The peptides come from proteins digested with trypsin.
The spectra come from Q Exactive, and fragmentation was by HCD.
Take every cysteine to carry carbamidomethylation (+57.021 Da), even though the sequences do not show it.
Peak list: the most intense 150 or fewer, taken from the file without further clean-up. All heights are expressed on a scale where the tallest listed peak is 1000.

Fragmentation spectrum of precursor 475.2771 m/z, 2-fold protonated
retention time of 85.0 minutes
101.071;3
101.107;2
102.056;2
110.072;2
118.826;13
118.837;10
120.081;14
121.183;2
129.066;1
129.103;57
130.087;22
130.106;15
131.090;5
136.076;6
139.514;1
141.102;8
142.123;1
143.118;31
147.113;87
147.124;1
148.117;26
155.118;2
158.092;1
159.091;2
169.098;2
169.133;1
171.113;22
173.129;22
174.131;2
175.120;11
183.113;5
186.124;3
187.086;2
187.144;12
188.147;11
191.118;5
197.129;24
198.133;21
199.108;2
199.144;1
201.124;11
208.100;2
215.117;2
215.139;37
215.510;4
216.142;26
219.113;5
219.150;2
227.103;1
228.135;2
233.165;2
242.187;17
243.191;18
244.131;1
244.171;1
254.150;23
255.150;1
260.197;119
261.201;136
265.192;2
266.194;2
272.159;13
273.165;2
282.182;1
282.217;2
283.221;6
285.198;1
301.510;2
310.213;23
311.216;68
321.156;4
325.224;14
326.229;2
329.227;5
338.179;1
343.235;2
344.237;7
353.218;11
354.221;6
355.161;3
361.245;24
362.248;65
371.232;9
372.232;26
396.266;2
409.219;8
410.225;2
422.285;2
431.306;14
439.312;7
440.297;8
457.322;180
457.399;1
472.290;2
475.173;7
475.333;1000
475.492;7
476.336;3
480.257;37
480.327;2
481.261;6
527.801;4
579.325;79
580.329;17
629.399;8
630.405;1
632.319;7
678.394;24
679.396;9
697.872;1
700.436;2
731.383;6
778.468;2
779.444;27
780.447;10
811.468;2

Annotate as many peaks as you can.
y1 +R 175.120 | y2 +Y 338.179 | y3 +A 409.219 | y4 +A 480.257 | y5 +V 579.325 | y6 +V 678.394 | y7 +T 779.444 | b2 +GL 171.113 | b3 +T 272.159 | b4 +V 371.232 | y1-NH3 158.092 | y2-NH3 321.156 | b3-H2O 254.150 | b4-H2O 353.218 | a2 143.118 | a4 343.235 | imm. Y 136.076 | b3 13C 273.165 | y3 13C 410.225 | y4 13C 481.261 | y5 13C 580.329 | y6 13C 679.396 | y7 13C 780.447

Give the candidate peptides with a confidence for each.
* GLTVVAAYR | 0.99

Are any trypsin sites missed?
Missed sites: 0.

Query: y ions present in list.
y1, y2, y3, y4, y5, y6 and y7.